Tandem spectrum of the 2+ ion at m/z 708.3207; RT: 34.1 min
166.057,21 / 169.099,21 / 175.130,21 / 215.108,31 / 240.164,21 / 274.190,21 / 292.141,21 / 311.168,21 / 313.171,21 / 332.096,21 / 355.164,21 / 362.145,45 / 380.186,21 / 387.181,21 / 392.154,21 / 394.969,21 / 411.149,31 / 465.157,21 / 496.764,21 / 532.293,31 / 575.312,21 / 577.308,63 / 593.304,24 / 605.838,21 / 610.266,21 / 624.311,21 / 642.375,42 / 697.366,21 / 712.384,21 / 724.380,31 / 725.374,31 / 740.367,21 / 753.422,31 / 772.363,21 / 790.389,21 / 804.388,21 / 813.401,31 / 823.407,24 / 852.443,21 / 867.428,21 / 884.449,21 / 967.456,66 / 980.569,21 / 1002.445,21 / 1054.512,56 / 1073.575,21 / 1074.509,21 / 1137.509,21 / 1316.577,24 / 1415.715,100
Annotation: y5 at 577.308, y6 at 724.380, y7 at 852.443, y8 at 967.456, y9 at 1054.512, y11 at 1316.577, b2 at 215.108, b3 at 362.145
Possible sequences:
1. VDM[+15.9949]SDQFGMTLR - 99%
Elemental formula: C58H94N16O21S2 | Monoisotopic mass: 1414.6221 Da | Precursor error: +3.4 ppm | Explained intensity: 24% | Backbone bonds with an ion: 7 of 11 | Stretches of unproven order: G8-R12

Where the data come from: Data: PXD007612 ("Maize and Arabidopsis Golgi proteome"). The study covers Arabidopsis thaliana and Zea mays. Cleaved with trypsin. Instrument: TripleTOF 5600.